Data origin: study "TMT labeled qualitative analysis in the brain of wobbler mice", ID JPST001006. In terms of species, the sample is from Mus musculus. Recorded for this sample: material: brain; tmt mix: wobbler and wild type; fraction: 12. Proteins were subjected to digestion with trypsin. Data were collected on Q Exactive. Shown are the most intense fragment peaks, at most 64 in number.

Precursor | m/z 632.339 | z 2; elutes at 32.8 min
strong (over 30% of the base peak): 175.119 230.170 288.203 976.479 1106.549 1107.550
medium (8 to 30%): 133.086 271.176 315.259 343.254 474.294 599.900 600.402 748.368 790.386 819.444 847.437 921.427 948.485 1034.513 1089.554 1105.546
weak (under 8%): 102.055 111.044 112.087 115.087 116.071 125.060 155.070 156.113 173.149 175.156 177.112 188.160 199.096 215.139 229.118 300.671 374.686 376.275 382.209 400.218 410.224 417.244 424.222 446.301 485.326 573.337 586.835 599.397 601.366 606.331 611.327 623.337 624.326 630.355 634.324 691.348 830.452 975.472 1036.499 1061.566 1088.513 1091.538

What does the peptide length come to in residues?
Residue count: 9.

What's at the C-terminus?
Arginine, R.

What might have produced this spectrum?
(tmt)-LMC(cam)GGVEIR [99%]

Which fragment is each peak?
y2 at 288.203, b7 at 976.479, cleaved tag at 230.170, y1 at 175.119, b1 at 343.254, y8 at 921.427, b5 at 748.368, b6 at 847.437, a1 at 315.259, y2-17 at 271.176, b2 at 474.294, y7 at 790.386, a6 at 819.444, b8 at 1089.554, a7 at 948.485, y6 at 630.355, b3 at 634.324, parent-18^2 at 623.337, b4 at 691.348, imm E at 102.055, a3 at 606.331, y5 at 573.337, imm R-17 at 112.087, y3-17 at 400.218, y3 at 417.244, a2 at 446.301, internal VE at 229.118, a8 at 1061.566